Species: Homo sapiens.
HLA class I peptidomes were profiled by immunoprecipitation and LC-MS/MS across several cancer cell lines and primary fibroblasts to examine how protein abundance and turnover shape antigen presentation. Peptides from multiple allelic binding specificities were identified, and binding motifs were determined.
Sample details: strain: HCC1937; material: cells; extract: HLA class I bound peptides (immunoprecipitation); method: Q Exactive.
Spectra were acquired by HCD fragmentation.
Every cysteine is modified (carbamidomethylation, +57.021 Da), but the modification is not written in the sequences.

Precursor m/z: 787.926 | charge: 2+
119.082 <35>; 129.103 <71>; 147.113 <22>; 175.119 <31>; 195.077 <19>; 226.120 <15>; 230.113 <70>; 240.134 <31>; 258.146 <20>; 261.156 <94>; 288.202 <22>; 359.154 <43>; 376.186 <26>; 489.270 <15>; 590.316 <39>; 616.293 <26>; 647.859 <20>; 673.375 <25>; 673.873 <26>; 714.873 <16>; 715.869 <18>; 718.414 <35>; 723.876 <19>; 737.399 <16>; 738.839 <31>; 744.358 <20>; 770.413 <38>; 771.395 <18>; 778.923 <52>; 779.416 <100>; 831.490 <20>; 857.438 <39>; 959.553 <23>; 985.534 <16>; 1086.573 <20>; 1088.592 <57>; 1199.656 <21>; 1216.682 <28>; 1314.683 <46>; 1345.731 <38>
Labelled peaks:
- y1 +K, 147.113
- y2 +N, 261.156
- y3 +N[Deamidated], 376.186
- y4 +L, 489.270
- y5 +T, 590.316
- y6 +K, 718.414
- y7 +I, 831.490
- y8 +Q, 959.553
- y9 +E, 1088.592
- y10 +K, 1216.682
- y11 +E, 1345.731
- y11++, 673.375
- y12++ +Q, 737.399
- b2 +TQ, 230.113
- b3 +E, 359.154
- b5 +KE, 616.293
- b6 +Q, 744.358
- b7 +I, 857.438
- b8 +K, 985.534
- b9 +T, 1086.573
- b10 +L, 1199.656
- b11 +N[Deamidated], 1314.683
- b12++ +N, 714.873
- y1-H2O, 129.103
- precursor-H2O++, 778.923
- precursor-NH3++, 779.416
- internal-EK-H2O, 240.134
- internal-EK, 258.146
- y11++ isotope, 673.873
Proposed peptide: TQEKEQIKTLN[Deamidated]NK - 0.98
Molecular formula: C66H115N19O25 | Monoisotopic mass: 1573.8312 Da | Source protein: Keratin, type II cytoskeletal 8 (KRT8, P05787) | Residues: 89-101 | Protein's organism: Homo sapiens | Observed mass: 1573.837 Da | Residues the ladder does not order: none